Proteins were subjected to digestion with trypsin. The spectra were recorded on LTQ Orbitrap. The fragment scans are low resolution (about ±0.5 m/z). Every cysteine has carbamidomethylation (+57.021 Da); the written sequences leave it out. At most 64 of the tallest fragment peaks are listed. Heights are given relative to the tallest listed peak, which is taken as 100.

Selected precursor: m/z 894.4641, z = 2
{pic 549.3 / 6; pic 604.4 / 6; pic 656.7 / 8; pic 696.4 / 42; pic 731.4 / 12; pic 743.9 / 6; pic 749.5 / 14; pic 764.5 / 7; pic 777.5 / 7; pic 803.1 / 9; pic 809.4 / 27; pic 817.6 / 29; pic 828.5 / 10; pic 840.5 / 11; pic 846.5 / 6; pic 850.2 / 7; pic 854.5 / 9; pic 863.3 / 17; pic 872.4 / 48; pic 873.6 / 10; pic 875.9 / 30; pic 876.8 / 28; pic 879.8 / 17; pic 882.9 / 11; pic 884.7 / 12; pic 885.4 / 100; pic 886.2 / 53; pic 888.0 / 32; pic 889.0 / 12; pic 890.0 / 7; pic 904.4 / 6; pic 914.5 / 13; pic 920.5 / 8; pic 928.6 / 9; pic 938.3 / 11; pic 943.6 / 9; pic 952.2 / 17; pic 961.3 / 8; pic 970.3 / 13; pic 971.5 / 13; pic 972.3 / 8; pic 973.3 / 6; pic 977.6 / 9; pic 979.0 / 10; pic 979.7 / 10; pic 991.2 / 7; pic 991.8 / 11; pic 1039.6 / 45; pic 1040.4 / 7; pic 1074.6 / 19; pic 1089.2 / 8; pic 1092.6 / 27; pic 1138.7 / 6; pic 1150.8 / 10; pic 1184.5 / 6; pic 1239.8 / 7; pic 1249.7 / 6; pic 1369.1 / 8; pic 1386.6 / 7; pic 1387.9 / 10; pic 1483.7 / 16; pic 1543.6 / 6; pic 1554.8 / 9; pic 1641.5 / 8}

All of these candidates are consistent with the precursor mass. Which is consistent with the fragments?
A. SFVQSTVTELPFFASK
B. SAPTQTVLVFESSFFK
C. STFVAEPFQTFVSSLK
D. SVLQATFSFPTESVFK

Chosen: A (SFVQSTVTELPFFASK). Matched b and y fragment ions: 15 for A, 2 for B, 2 for C and 1 for D.

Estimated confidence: 99%
Annotated peaks:
ion	m/z
y6	696.4
y7 +L	809.4
y8 +E	938.3
y9 +T	1039.6
y10 +V	1138.7
y11 +T	1239.8
y14^2 +VQS	777.5
b5	549.3
b10	1092.6
b13 +PFF	1483.7
b14 +A	1554.8
y8-H2O	920.5
b7-H2O	731.4
b10-H2O	1074.6
p-H2O^2	885.4
y9 isotope	1040.4